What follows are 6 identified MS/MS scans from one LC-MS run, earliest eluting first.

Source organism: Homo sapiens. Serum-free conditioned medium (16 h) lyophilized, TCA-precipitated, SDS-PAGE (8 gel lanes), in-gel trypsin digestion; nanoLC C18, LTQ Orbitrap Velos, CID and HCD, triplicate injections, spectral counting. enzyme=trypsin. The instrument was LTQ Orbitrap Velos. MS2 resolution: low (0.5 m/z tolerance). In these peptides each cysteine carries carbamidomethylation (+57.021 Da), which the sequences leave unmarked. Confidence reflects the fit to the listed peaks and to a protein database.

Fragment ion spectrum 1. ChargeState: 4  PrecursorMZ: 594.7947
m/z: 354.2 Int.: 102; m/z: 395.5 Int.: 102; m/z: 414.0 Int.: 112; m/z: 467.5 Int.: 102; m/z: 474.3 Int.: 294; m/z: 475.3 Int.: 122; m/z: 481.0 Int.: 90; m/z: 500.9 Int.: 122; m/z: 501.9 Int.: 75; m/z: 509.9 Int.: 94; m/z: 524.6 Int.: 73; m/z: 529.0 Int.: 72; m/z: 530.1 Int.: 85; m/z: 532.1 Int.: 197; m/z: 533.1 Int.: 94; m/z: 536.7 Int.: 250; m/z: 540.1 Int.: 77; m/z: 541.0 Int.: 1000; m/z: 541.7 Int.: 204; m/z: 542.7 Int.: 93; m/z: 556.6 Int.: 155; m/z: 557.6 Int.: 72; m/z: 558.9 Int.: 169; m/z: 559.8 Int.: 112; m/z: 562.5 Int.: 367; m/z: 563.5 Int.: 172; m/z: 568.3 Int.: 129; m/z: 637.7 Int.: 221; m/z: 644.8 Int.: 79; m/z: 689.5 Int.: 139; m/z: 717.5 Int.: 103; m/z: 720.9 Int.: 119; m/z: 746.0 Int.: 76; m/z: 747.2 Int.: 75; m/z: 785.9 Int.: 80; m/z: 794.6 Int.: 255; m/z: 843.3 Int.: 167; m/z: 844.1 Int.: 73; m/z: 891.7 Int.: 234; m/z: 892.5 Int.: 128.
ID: SEHLKPPPGNCGFEHSKPTTR
P(correct): 99%
Formula: C102H158N32O32S | Theoretical neutral mass: 2375.1441 Da | Share of listed intensity explained: 38% | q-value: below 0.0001 | Residues whose order the peaks leave open: S1-H3, N10-E14, S16-K17, P18-R21
Peak annotations: 474.3 (y4+), 689.5 (y6+), 414.0 (y7++), 717.5 (y12++), 746.0 (y13++), 794.6 (y14++), 843.3 (y15++), 562.5 (y15+++), 891.7 (y16++), 354.2 (b3+), 467.5 (b4+), 395.5 (b7++), 637.7 (y17+++ or b12++), 475.3 (y4+ M+1)

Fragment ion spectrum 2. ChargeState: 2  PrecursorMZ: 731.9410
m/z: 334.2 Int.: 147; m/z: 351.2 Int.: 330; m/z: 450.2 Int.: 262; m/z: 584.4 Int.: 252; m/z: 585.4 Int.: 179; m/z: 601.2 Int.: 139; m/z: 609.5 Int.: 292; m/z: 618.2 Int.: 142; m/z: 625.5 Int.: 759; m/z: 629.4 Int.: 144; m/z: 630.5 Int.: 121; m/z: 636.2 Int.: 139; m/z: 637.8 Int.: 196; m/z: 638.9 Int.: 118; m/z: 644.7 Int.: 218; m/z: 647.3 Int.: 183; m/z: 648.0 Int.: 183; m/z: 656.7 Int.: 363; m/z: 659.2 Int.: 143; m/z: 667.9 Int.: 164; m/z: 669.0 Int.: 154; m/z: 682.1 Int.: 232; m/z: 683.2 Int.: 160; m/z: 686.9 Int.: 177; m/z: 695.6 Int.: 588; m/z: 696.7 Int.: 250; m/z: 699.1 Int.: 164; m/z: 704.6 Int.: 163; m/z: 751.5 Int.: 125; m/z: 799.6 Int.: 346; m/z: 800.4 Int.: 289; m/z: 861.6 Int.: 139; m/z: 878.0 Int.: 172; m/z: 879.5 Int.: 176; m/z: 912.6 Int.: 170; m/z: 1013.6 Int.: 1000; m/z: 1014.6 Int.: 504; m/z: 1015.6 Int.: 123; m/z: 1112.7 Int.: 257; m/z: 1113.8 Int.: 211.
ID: VNHVTLSQPKIVK
P(correct): 99%
Formula: C66H115N19O18 | Theoretical neutral mass: 1461.8667 Da | Share of listed intensity explained: 52% | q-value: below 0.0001 | Residues whose order the peaks leave open: V1-N2, P9-I11, V12-K13
Peak annotations: 584.4 (y5+), 799.6 (y7+), 912.6 (y8+), 1013.6 (y9+), 1112.7 (y10+), 625.5 (y11++), 351.2 (b3+), 450.2 (b4+), 751.5 (b7+), 879.5 (b8+), 609.5 (b11++), 334.2 (b3-NH3+), 647.3 (b6-NH3+), 861.6 (b8-H2O+), 1014.6 (y9+ M+1), 1113.8 (y10+ M+1)

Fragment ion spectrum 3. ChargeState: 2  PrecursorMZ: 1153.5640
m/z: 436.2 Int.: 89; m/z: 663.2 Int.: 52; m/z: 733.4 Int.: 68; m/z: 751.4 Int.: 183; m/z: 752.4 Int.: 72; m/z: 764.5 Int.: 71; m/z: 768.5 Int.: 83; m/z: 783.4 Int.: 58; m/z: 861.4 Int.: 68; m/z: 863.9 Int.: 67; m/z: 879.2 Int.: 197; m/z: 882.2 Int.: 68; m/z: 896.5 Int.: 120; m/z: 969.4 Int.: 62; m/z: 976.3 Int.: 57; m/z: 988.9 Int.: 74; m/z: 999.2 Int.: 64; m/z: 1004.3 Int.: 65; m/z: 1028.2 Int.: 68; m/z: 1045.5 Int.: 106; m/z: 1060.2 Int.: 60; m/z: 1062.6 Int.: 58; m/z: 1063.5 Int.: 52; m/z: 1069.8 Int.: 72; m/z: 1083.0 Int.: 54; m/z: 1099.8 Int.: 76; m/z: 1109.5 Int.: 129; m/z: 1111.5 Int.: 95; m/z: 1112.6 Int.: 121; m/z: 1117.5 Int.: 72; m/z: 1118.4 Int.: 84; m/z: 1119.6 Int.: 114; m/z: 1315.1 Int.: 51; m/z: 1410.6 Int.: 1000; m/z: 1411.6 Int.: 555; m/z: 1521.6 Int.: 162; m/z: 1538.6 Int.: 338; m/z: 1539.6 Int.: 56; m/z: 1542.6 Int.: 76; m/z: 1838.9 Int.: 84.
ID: GALILSNVQPSDTM[Oxidation]VTQCEAR
P(correct): 90%
Formula: C94H160N28O35S2 | Theoretical neutral mass: 2305.1042 Da | Share of listed intensity explained: 61% | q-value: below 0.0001 | Residues whose order the peaks leave open: G1-I4, S6-V8, P10-D12, T13-V15, Q17-R21
Peak annotations: 663.2 (y5+), 764.5 (y6+), 1111.5 (y9+), 1410.6 (y12+), 1538.6 (y13+), 1838.9 (y16+), 976.3 (y17++), 768.5 (b8+), 896.5 (b9+), 1542.6 (b15+), 1521.6 (y13-NH3+), 751.4 (b8-NH3+), 1062.6 (b11-H2O+), 752.4 (b8-NH3+ M+1), 1411.6 (y12+ M+1), 1539.6 (y13+ M+1)

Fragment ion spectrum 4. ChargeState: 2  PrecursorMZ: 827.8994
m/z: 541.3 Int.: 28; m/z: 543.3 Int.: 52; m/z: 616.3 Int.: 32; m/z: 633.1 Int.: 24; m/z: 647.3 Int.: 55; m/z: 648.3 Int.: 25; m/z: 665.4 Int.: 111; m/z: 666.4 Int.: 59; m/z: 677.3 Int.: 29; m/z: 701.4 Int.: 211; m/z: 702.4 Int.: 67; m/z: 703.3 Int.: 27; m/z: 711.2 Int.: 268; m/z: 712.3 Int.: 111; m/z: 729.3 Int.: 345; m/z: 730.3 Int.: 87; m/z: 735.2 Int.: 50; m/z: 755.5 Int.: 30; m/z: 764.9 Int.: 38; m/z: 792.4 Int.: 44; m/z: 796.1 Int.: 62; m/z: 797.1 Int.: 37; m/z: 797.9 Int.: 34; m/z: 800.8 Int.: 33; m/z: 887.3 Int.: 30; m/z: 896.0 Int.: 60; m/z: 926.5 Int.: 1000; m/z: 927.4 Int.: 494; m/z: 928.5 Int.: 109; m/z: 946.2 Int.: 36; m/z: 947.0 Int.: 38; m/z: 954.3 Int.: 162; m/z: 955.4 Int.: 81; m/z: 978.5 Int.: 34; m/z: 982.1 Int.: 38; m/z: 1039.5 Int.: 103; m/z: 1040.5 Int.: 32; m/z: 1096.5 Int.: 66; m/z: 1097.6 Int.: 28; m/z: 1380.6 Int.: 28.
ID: GEM[Oxidation]GPAGIPGAPGLMGAR
P(correct): 90%
Formula: C69H115N21O22S2 | Theoretical neutral mass: 1653.7967 Da | Share of listed intensity explained: 74% | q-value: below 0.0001 | Residues whose order the peaks leave open: G1-A6, P9-A11, P12-R18
Peak annotations: 701.4 (y7+), 926.5 (y10+), 1039.5 (y11+), 1096.5 (y12+), 616.3 (b7+), 729.3 (b8+), 954.3 (b11+), 541.3 (b6-H2O+), 711.2 (b8-H2O+), 702.4 (y7+ M+1), 712.3 (b8-H2O+ M+1), 730.3 (b8+ M+1), 927.4 (y10+ M+1), 955.4 (b11+ M+1), 1040.5 (y11+ M+1), 1097.6 (y12+ M+1)

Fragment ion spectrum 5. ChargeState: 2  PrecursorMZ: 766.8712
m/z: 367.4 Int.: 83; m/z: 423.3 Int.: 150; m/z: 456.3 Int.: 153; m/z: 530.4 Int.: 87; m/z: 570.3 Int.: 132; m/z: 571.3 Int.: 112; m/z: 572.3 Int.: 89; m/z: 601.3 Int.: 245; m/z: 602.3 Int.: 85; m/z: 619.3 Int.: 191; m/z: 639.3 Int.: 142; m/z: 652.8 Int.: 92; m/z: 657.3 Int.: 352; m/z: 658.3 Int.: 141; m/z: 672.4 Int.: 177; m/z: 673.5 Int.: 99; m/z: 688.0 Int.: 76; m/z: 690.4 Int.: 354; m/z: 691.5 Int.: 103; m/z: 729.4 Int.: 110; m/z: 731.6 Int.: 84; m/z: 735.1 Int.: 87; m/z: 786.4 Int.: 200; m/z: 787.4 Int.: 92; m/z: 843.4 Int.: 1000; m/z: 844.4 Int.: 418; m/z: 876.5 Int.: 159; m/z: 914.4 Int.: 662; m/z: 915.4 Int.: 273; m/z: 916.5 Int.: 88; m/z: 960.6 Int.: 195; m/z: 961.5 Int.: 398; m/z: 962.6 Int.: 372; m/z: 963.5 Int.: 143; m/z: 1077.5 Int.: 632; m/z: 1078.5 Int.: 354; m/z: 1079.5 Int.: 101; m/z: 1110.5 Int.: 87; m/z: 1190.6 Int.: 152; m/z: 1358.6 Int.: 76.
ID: ASALLYAGESM[Oxidation]FTR
P(correct): 99%
Formula: C67H105N17O22S | Theoretical neutral mass: 1531.7341 Da | Share of listed intensity explained: 81% | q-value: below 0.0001 | Residues whose order the peaks leave open: A3-L4, F12-T13
Peak annotations: 423.3 (y3+), 570.3 (y4+), 657.3 (y5+), 786.4 (y6+), 843.4 (y7+), 914.4 (y8+), 1077.5 (y9+), 1190.6 (y10+), 688.0 (y12++), 731.6 (y13++), 456.3 (b5+), 619.3 (b6+), 690.4 (b7+), 876.5 (b9+), 963.5 (b10+), 1110.5 (b11+), 1358.6 (b13+), 639.3 (y5-H2O+), 530.4 (y9-H2O++), 601.3 (b6-H2O+), 672.4 (b7-H2O+), 729.4 (b8-H2O+), 602.3 (b6-H2O+ M+1), 658.3 (y5+ M+1), 673.5 (b7-H2O+ M+1), 691.5 (b7+ M+1), 787.4 (y6+ M+1), 844.4 (y7+ M+1), 915.4 (y8+ M+1), 1078.5 (y9+ M+1)

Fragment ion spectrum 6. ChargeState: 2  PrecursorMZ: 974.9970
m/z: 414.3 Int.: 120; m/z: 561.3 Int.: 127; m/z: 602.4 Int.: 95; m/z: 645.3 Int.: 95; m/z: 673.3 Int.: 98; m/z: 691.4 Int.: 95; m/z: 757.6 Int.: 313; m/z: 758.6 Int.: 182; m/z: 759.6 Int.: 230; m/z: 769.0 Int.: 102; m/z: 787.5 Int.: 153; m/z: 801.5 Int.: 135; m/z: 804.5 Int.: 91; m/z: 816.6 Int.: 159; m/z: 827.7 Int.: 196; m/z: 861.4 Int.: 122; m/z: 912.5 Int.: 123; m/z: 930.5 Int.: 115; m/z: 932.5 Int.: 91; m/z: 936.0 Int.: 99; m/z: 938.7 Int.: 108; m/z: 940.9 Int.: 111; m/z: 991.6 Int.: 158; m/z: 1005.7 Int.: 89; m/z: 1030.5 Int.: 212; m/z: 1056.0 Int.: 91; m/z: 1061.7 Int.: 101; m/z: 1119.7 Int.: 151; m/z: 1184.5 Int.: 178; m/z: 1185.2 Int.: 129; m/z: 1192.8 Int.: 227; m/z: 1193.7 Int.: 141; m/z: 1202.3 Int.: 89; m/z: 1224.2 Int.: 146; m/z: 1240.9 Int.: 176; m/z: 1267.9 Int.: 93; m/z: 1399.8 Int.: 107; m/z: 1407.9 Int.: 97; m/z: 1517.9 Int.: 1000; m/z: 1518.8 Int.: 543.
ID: CASIPDIMEQLQFIGVK
P(correct): 90%
Formula: C86H141N21O26S2 | Theoretical neutral mass: 1947.9798 Da | Share of listed intensity explained: 47% | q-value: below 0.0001 | Residues whose order the peaks leave open: C1-I4, P5-I7, Q12-K17
Peak annotations: 691.4 (y6+), 804.5 (y7+), 932.5 (y8+), 1061.7 (y9+), 1192.8 (y10+), 1517.9 (y13+), 759.6 (y13++), 757.6 (b7+), 414.3 (b4-H2O+), 758.6 (b7+ M+1), 1193.7 (y10+ M+1), 1518.8 (y13+ M+1)